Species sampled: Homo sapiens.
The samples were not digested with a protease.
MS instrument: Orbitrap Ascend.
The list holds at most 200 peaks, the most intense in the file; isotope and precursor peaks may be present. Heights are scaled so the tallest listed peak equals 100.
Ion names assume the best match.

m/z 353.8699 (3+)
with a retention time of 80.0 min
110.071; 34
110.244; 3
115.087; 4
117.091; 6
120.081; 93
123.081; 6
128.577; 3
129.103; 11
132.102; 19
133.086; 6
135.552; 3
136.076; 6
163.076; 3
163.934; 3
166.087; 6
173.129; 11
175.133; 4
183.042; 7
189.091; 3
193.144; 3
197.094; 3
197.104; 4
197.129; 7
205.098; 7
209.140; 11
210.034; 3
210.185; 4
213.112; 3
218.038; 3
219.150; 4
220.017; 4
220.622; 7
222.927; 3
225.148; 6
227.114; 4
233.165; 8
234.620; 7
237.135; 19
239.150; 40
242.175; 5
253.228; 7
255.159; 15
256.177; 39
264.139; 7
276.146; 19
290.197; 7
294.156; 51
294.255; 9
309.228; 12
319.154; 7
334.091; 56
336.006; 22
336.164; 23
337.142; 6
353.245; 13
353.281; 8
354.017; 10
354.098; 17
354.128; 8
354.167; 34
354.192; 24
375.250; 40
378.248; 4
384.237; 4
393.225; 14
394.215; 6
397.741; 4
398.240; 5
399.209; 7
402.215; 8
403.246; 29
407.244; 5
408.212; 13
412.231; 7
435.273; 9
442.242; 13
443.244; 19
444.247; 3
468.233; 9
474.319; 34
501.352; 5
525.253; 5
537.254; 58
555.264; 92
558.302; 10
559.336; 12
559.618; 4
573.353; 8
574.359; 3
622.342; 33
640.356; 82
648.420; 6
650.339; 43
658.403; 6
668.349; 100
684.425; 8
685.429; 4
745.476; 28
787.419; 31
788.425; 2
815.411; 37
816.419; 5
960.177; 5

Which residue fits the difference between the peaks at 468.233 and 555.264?
Here the gap is 87.031, a match for serine (S) with its residue mass of 87.032.

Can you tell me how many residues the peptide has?
It has 9 residues.

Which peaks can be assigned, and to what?
132.102	y1 +I
166.087	b3²⁺ +SRS
468.233	b4 +H
234.620	b4²⁺
555.264	b5 +S
668.349	b6 +I
815.411	b7 +F
408.212	b7²⁺
227.114	b2-NH3
537.254	b5-H2O
650.339	b6-H2O
399.209	b7-H2O²⁺
640.356	a6
787.419	a7
110.071	Imm-H
120.081	Imm-F
788.425	a7 isotope
816.419	b7 isotope

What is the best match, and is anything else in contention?
1. SRSHSIFLI: 99%

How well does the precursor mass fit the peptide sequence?
m/z (calc) = 353.8697; error = +0.6 ppm.